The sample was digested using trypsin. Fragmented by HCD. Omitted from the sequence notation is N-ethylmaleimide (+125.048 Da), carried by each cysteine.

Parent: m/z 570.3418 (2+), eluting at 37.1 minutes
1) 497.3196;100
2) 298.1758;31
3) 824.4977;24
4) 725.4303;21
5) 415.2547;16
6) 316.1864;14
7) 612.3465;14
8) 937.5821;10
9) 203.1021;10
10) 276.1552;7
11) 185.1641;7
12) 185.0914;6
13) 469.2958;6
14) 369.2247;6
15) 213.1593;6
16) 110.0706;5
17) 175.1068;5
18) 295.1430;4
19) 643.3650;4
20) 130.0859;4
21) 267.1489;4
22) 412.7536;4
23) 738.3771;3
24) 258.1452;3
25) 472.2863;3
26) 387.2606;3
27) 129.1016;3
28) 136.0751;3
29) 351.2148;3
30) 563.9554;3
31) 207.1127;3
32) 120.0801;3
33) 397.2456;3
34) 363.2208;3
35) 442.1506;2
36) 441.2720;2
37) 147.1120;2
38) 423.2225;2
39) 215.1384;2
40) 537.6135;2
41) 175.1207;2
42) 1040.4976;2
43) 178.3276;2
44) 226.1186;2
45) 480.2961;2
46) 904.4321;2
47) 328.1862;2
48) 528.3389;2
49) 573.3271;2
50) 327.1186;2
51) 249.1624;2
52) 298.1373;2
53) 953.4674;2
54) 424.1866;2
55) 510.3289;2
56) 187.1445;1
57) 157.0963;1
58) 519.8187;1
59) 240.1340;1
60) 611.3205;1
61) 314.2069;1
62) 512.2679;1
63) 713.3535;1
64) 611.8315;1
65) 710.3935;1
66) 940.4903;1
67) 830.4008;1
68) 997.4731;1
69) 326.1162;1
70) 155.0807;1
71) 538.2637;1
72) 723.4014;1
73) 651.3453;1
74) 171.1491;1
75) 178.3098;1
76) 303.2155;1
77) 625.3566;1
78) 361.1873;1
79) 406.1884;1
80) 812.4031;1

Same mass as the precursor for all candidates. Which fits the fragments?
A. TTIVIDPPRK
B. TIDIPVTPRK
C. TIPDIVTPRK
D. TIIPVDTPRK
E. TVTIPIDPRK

A, that is, TTIVIDPPRK. Matched ions (b and y): 16 for A, 4 for B, 4 for C, 4 for D and 6 for E.

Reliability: confident
Fragment matches:
y1-H2O: 129.10
y1-NH3: 130.09
y1: 147.11
a2: 175.11
b2-H2O: 185.09
int. IV-CO: 185.16
int. TI-CO: 187.14
b2: 203.10
int. IV: 213.16
int. TI: 215.14
b3-H2O: 298.18
y2: 303.22
int. TIV: 314.21
b3: 316.19
int. VID: 328.19
int. PPR: 351.21
y6 2+: 363.22
a4: 387.26
b4-H2O: 397.25
y7 2+: 412.75
b4: 415.25
int. IDPP: 423.22
int. IVID: 441.27
y8 2+: 469.30
y4-NH3: 480.30
y4: 497.32
b5-H2O: 510.33
y9 2+: 519.82
b5: 528.34
y5: 612.35
b6-H2O: 625.36
b6: 643.37
y6: 725.43
y7: 824.50
y8: 937.58